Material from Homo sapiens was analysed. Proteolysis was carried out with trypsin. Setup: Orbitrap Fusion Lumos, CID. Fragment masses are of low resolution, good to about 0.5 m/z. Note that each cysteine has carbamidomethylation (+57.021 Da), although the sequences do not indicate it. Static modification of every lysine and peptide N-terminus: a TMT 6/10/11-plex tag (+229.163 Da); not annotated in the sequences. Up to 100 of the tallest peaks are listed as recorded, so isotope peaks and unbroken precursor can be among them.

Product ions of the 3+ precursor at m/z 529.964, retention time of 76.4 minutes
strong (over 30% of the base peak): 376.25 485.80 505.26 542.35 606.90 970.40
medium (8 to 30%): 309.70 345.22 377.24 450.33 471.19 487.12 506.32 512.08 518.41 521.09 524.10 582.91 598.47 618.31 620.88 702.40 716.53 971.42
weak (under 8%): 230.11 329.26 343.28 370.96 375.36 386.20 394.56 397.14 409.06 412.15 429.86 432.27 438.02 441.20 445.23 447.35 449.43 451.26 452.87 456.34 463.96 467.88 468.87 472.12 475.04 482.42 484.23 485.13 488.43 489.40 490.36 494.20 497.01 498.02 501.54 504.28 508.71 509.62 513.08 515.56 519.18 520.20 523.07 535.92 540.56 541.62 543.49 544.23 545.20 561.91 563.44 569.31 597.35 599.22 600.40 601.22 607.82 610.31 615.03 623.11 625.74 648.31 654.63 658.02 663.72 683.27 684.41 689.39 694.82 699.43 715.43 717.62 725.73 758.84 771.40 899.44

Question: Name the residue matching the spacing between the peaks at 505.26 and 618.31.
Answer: The observed gap, 113.05, agrees with the residue mass of leucine or isoleucine (L/I), 113.08.

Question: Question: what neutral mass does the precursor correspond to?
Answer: Evaluating 3 × (m/z − 1.00728) gives 1586.870 Da.

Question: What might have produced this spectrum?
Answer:
- GFYSSQAIEK (prob. 99%)

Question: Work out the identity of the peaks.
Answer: {"376.25": "y1 +K", "505.26": "y2 +E", "618.31": "y3 +I", "309.70": "y3²⁺", "689.39": "y4 +A", "345.22": "y4²⁺", "597.35": "b3 +GFY", "684.41": "b4 +S", "771.40": "b5 +S", "899.44": "b6 +Q", "450.33": "b6²⁺", "970.40": "b7 +A", "485.80": "b7²⁺", "542.35": "b8²⁺ +I", "606.90": "b9²⁺ +E", "487.12": "y2-H2O or y7-H2O²⁺", "524.10": "prec-H2O³⁺", "377.24": "y1 M+1", "506.32": "y2 M+1", "971.42": "b7 M+1"}

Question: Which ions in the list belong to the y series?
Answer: y1, y2, y3 and y4.

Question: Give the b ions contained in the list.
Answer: b3, b4, b5, b6, b7, b8 and b9.